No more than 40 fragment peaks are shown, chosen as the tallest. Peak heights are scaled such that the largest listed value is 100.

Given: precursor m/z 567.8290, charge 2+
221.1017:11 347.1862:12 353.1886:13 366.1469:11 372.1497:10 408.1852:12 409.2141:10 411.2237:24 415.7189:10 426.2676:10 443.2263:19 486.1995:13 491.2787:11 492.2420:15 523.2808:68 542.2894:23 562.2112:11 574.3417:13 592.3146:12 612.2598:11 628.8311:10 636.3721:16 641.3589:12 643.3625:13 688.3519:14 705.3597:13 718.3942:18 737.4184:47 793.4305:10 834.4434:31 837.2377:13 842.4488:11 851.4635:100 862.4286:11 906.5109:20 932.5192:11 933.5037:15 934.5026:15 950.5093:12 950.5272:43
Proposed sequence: ALVNTLNVYK
Probability: 99%
Modifications: none | Formula: C52H87N13O15 | Theoretical neutral mass: 1133.6445 Da | Mass error: -0.9 ppm | Intensity explained: 48% | Bonds covered: 5 of 9 | Protein's organism: Schizosaccharomyces pombe | Precursor neutral mass: 1133.643 Da | Order taken from the database: A1-L2, N7-K10
Labelled peaks: 851.4635 y7; 523.2808 y4; 737.4184 y6; 950.5272 y8; 834.4434 y7-17; 443.2263 int(NTLN); 636.3721 y5; 934.5026 y8-17 isotope; 933.5037 y8-17; 932.5192 y8-18

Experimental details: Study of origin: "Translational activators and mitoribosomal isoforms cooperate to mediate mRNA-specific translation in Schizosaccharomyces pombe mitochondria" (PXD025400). Origin (species): Schizosaccharomyces pombe 927. The study identifies translational activators (Cbp7, Cbp8) and partners controlling Cytb and Cox1 synthesis in fission yeast mitochondria. cMyc-tagged Cbp7, Mrh5 and Ppr4 were immunoprecipitated from mitochondrial extracts, with an untagged wild type as control, and co-purifying proteins were identified by LC-MS/MS. Sample details: material: mitochondria; extract: anti-cMyc immunoprecipitate. Proteins were proteolysed with trypsin. The instrument used was timsTOF Pro.